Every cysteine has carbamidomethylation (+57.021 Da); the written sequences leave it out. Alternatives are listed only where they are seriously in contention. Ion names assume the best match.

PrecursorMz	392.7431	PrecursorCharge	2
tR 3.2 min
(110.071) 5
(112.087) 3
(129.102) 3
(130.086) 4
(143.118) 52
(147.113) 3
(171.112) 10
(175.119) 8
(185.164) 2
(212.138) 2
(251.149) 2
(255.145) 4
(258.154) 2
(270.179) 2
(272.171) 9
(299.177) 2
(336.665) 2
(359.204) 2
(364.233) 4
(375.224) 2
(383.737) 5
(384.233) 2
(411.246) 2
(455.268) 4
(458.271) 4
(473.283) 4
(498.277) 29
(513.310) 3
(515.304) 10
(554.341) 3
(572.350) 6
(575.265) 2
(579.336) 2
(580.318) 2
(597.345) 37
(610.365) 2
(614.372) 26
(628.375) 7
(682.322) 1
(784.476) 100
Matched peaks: 175.119 -> y1 +R | 272.171 -> y2 +P | 515.304 -> y4 +SR | 258.154 -> y4++ | 614.372 -> y5 +V | 364.233 -> y6++ +I | 171.112 -> b2 +GI | 270.179 -> b3 +V | 513.310 -> b5 +SR | 610.365 -> b6 +P | 255.145 -> y2-NH3 | 411.246 -> y3-NH3 | 498.277 -> y4-NH3 | 597.345 -> y5-NH3 | 299.177 -> y5-NH3++ | 143.118 -> a2 | 383.737 -> p-H2O++ | 384.233 -> p-NH3++ | 784.476 -> p | 112.087 -> immonium R-NH3
Interpretation: GIVSRPR, 99%
Calculated mass: 783.4715 Da
Precursor mass error: +0.2 ppm
Intensity explained: 84%
Bonds covered: 5 of 6
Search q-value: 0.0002
Residues whose order the peaks leave open: S4-R5

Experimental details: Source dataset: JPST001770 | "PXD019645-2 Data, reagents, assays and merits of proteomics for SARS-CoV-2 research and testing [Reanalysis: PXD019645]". Digested with trypsin. Data were collected on Orbitrap Fusion Lumos.